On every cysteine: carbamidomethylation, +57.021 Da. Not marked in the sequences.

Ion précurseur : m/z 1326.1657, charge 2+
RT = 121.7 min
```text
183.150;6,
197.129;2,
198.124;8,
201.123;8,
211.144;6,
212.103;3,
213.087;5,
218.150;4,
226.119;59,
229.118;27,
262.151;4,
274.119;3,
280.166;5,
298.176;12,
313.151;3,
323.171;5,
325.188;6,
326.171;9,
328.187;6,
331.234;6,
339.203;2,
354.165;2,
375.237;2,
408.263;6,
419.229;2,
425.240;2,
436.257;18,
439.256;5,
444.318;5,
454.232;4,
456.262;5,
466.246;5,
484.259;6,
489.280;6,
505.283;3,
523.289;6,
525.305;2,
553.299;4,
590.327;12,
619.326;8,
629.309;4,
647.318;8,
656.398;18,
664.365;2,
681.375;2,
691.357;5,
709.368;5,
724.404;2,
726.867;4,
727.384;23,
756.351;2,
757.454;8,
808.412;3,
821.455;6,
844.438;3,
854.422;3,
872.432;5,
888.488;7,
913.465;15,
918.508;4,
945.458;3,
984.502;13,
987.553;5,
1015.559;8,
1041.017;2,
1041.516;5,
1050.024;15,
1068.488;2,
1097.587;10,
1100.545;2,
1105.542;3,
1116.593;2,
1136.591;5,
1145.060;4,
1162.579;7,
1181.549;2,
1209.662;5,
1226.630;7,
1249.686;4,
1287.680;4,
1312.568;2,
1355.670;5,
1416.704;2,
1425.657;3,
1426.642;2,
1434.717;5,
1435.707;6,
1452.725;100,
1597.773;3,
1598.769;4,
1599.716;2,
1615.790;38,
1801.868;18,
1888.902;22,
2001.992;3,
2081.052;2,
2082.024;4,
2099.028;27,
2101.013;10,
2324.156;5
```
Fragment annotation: 262.15 is y2 +SR | 375.24 is y3 +L | 489.28 is y4 +N | 590.33 is y5 +T | 727.38 is y6 +H | 913.47 is y7 +W | 984.50 is y8 +A | 1097.59 is y9 +L | 1226.63 is y10 +E | 1355.67 is y11 +E | 1452.73 is y12 +P | 726.87 is y12++ | 1615.79 is y13 +Y | 1801.87 is y14 +W | 1888.90 is y15 +S | 2001.99 is y16 +L | 2099.03 is y17 +P | 1050.02 is y17++ | 2324.16 is y19 +PQ | 1162.58 is y19++ | 229.12 is b2 +VE | 328.19 is b3 +V | 425.24 is b4 +P | 553.30 is b5 +Q | 709.37 is y6-H2O | 1434.72 is y12-H2O | 1435.71 is y12-NH3 | 1597.77 is y13-H2O | 1598.77 is y13-NH3 | 2082.02 is y17-NH3 | 1041.02 is y17-H2O++ | 1041.52 is y17-NH3++ | 1105.54 is y18-NH3++ | 201.12 is a2 | 525.31 is a5 | 183.15 is int PL-CO | 197.13 is int VP | 198.12 is int PQ-CO | 211.14 is int PL | 226.12 is int PQ | 274.12 is int SW | 280.17 is int PLS-H2O | 298.18 is int PLS | 323.17 is int PQP | 325.19 is int VPQ | 326.17 is int EVP | 339.20 is int QPL | 436.26 is int PQPL | 454.23 is int EVPQ | 484.26 is int PLSW | 523.29 is int PQPLS | 647.32 is int PLSWY
Top hit: VEVPQPLSWYPEELAWHTNLSR
Conf.: 99%
Modifications: none; Formula: C123H179N31O35; Monoisotopic mass: 2650.3180 Da; Intensity explained: 74%; From protein: RNA cytosine C(5)-methyltransferase NSUN2 (Nsun2, Q1HFZ0); Position in protein: 112-133; Protein's organism: Mus musculus; Precursor neutral mass: 2650.317 Da; Order not fixed by the main ion series: V1-E2, S21-R22

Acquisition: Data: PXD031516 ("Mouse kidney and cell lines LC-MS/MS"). The sample originates from Mus musculus. Recorded for this sample: genotype: wild type. The proteins were cleaved with trypsin. Spectra were acquired by HCD fragmentation.